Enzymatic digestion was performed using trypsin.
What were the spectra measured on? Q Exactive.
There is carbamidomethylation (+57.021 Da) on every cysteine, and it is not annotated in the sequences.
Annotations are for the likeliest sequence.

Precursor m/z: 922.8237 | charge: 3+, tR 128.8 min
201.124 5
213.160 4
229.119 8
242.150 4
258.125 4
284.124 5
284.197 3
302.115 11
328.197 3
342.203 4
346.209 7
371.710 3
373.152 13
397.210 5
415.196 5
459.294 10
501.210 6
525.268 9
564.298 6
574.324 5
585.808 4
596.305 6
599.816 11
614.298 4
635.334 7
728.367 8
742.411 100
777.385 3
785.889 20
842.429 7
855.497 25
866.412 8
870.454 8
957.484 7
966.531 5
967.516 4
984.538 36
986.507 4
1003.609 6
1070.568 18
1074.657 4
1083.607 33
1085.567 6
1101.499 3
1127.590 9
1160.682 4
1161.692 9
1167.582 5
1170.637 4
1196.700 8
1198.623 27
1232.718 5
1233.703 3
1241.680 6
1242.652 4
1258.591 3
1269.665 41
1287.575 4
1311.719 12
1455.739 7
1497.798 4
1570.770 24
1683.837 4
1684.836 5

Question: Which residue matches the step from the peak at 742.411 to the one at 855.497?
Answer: Gap: 113.086 | Match: leucine or isoleucine (L/I) | Residue mass: 113.084

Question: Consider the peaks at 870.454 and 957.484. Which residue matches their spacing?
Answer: The observed gap, 87.030, agrees with the residue mass of serine (S), 87.032.

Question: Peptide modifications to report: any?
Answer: No, nothing to report.

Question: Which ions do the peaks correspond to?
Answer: 742.411 [y7]; 1269.665 [b12]; 984.538 [y9]; 1083.607 [y10]; 1198.623 [b11]; 855.497 [y8]; 1570.770 [b14]; 785.889 [b14 2+]; 1070.568 [b9]; 373.152 [AWD internal]; 1311.719 [y12]; 302.115 [WD internal]; 599.816 [b11 2+]; 459.294 [y4]; 525.268 [PADLQ internal]; 1127.590 [b10]; 870.454 [b7]; 229.119 [DI internal]; 728.367 [b13 2+]; 1196.700 [y11]; 635.334 [b12 2+]; 842.429 [b15 2+]; 957.484 [b8]; 346.209 [y3]; 1455.739 [b13]; 564.298 [b10 2+]; 596.305 [PADLQA internal]; 415.196 [WDI internal]; 966.531 [y9-H2O]; 1684.836 [b15 isotope]; 397.210 [IPAD internal]; 201.124 [y2-NH3]; 574.324 [y5]; 284.124 [PAD internal]; 213.160 [LV internal]; 1683.837 [b15]; 1497.798 [y13]; 242.150 [LQ internal]; 258.125 [AW internal]; 1170.637 [a11]; 342.203 [IVE internal]; 967.516 [y9-NH3]; 328.197 [y3-H2O]; 371.710 [y7 2+]; 284.197 [b3]

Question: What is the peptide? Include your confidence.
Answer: ALVWRDESLGAAWDIVEIPADLQAK (confident)

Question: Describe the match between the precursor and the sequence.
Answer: Referenced to the computed m/z of 922.8202, the error is +3.8 ppm.

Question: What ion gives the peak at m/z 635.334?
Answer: m/z 635.334 represents b12 2+, namely the first 12 residues (ALVWRDESLGAA), charge 2+.

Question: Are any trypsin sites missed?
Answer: 1, located after R5.

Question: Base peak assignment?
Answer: m/z 742.411 corresponds to y7, i.e. the last 7 residues (PADLQAK), charge 1+.